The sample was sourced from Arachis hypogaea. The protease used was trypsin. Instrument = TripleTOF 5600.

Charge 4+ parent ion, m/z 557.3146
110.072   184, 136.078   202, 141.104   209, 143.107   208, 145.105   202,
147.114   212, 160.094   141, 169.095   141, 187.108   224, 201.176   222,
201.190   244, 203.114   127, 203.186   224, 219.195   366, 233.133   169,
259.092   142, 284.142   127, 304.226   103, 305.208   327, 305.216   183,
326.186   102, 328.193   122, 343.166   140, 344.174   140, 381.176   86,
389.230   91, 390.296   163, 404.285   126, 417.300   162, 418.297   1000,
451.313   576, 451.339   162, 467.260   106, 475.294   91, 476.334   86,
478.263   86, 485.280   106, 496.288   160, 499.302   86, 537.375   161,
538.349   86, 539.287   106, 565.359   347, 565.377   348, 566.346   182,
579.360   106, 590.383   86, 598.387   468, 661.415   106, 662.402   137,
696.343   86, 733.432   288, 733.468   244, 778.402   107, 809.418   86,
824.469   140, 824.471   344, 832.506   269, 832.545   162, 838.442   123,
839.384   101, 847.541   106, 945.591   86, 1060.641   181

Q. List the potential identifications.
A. [+304.2054]-IFPAVLDVENPEFK[+304.2054] - 99%

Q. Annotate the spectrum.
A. 305.208 -> tag ion, 390.296 -> a1, 418.297 -> b1, 451.313 -> y1, 537.375 -> a2, 565.359 -> b2, 598.387 -> y2, 662.402 -> b3, 733.468 -> b4, 824.471 -> y4, 832.506 -> b5, 945.591 -> b6, 1060.641 -> b7

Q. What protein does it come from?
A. magnesium-protoporphyrin IX monomethyl ester (oxidative) cyclase (Ahy_A06g028816, A0A445CRY0), residues 332 to 345; it is shared, with other genes numbering 1.

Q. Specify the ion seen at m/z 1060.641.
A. The peak at m/z 1060.641 comes from b7, that is, the first 7 residues (IFPAVLD), charge 1+.

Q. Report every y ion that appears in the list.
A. y1, y2 and y4.

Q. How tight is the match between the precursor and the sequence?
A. Expected m/z 557.3212; deviation -11.9 ppm.